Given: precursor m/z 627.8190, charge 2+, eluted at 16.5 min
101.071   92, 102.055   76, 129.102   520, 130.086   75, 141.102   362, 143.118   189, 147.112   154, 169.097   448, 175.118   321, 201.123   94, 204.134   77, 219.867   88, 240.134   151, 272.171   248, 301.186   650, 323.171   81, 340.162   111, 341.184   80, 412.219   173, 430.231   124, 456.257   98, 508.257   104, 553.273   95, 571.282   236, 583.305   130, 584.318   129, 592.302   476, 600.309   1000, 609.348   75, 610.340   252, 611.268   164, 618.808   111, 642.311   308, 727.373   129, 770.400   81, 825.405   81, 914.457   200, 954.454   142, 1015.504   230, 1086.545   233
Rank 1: APATGSKPDEPGK (prob. 0.99)
PTMs: none | Theoretical neutral mass: 1253.6252 Da | Mass error: -1.4 ppm | Bond coverage: 10 of 12 | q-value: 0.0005 | Species: Homo sapiens | Neutral mass: 1253.623 Da | Peptide ends: one end was not made by the enzyme | Stretches of unproven order: G5-S6, P8-D9
Annotation: imm E = 102.06 | y1-H2O = 129.10 | y1-NH3 = 130.09 | a2 = 141.10 | y1 = 147.11 | b2 = 169.10 | y2 = 204.13 | b3 = 240.13 | y3 = 301.19 | b4-H2O = 323.17 | b4 = 341.18 | y4-H2O = 412.22 | y4 = 430.23 | y10++ = 508.26 | y12-H2O++ = 583.31 | y12++ = 592.30 | parent-H2O++ = 618.81 | y6 = 642.31 | y7 = 770.40 | b9 = 825.41 | y9 = 914.46 | b10 = 954.45 | y10 = 1015.50 | y11 = 1086.55

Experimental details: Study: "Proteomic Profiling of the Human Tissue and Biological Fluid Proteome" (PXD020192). Sample source (organism): Homo sapiens. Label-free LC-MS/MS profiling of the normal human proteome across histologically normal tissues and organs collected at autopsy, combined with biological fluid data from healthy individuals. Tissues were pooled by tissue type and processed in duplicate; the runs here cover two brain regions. The sample: material: frontal cortex; clinical group: normal. Protein digestion was performed with trypsin. Instrument and fragmentation method: Q Exactive HF, HCD.